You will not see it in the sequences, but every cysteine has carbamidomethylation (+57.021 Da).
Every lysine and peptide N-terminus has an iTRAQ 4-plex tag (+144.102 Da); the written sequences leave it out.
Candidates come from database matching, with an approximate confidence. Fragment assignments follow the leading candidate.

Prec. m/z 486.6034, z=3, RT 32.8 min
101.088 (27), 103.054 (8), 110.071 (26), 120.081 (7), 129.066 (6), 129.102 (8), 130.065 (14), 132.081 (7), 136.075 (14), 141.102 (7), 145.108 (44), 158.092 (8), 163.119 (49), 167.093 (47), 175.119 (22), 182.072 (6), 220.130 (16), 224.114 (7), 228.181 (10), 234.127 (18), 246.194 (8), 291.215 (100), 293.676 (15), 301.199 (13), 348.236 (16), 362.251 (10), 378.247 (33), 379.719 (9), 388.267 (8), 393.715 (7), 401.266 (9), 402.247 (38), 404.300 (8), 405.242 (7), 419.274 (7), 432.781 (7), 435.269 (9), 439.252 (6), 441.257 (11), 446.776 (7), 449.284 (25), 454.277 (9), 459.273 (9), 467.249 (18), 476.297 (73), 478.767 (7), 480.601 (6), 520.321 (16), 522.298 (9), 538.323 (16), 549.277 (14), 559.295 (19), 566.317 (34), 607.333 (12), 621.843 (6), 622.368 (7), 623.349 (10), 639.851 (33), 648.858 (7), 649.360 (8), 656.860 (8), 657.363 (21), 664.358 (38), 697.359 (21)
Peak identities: {"y1": 175.119, "y5": 559.295, "b4^2+": 293.676, "b6^2+": 393.715, "b8^2+": 478.767, "y1-17": 158.092, "b7-18^2+": 441.257, "precursor-18^3+": 480.601, "cleaved tag": 145.108}
Assignment: GRLDAELGAQQR
Probability: 0.90
Calculated mass: 1456.7868 Da
Cleavages seen: 5 of 11
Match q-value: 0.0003
Protein match: Synemin (SYNM, O15061)
Position in protein: 107-118
Stretches of unproven order: G1-D4, A5-E6, A9-Q11

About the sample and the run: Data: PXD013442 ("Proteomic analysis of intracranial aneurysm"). Sample species: Homo sapiens. Recorded for this sample: material: brain vessel tissue; groups in itraq mix: control and three intracranial aneurysm subgroups (pooled). Cleavage enzyme: trypsin. Note that the data were acquired on LTQ Orbitrap with HCD fragmentation.